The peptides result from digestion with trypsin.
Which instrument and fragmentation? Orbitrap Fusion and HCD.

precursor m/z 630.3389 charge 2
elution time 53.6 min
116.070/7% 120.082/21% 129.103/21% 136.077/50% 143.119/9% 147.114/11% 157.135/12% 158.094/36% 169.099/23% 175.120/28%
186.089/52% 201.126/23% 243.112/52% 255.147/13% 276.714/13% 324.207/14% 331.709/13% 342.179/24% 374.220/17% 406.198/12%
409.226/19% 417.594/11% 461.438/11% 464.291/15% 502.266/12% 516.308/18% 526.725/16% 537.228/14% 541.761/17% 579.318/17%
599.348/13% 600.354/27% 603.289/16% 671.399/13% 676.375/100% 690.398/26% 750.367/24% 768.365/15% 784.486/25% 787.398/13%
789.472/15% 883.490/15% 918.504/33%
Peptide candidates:
* NAGVLEPN(+0.98)GFIK (prob. 90%)
Mods: deamidation on N8
Error: +5.9 ppm
Neutral mass: 1258.663 Da
Annotated peaks:
116.070/7%(?) 120.082/21%(F immonium) 129.103/21%(y1-H2O) 136.077/50%(?) 143.119/9%(?) 147.114/11%(y1) 157.135/12%(?) 158.094/36%(a2) 169.099/23%(?) 175.120/28%(?)
186.089/52%(b2) 201.126/23%(?) 243.112/52%(b3) 255.147/13%(?) 276.714/13%(?) 324.207/14%(?) 331.709/13%(?) 342.179/24%(b4) 374.220/17%(?) 406.198/12%(?)
409.226/19%(?) 417.594/11%(?) 461.438/11%(?) 464.291/15%(y4) 502.266/12%(?) 516.308/18%(?) 526.725/16%(?) 537.228/14%(?) 541.761/17%(?) 579.318/17%(y5)
599.348/13%(?) 600.354/27%(?) 603.289/16%(?) 671.399/13%(?) 676.375/100%(y6) 690.398/26%(?) 750.367/24%(?) 768.365/15%(?) 784.486/25%(?) 787.398/13%(y7-H2O)
789.472/15%(?) 883.490/15%(?) 918.504/33%(y8)